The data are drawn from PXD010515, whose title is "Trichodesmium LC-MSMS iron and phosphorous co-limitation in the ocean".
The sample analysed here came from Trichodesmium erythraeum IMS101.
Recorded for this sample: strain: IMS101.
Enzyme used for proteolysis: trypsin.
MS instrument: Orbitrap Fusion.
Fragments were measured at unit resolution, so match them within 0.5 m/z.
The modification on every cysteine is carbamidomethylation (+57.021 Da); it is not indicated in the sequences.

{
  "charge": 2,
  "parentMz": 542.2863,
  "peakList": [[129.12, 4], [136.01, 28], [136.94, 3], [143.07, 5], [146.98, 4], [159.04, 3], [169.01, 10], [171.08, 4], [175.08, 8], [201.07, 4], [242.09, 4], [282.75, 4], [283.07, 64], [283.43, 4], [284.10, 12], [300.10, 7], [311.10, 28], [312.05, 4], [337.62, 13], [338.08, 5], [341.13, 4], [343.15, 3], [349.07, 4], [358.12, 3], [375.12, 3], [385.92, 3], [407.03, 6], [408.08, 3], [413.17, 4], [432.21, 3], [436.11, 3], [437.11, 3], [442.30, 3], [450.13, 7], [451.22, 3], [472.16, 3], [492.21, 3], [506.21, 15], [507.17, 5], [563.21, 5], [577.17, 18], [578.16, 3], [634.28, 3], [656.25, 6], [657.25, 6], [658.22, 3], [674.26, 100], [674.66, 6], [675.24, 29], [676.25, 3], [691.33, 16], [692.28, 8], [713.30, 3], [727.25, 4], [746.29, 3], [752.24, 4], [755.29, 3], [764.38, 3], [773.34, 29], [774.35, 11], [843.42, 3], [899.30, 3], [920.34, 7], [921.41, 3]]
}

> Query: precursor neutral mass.
Subtract 1.00728 from the m/z and multiply the result by 2: 1082.558 Da.

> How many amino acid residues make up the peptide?
Residues: 9.

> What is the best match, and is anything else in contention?
YFVPAMISR [firm, 99%]

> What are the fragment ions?
y1 at 175.08, y3 at 375.12, y4 at 506.21, y5 at 577.17, y6 at 674.26, y6²⁺ at 337.62, y7 at 773.34, y8 at 920.34, b2 at 311.10, y3-NH3 at 358.12, y6-H2O at 656.25, y7-H2O at 755.29, b6-H2O at 691.33, a2 at 283.07, b6-H2O+i at 692.28, y7+i at 774.35, y8+i at 921.41

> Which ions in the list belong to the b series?
b2.

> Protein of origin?
Short-chain dehydrogenase/reductase SDR (Tery_3992, Q10XK9), residues 118 to 126.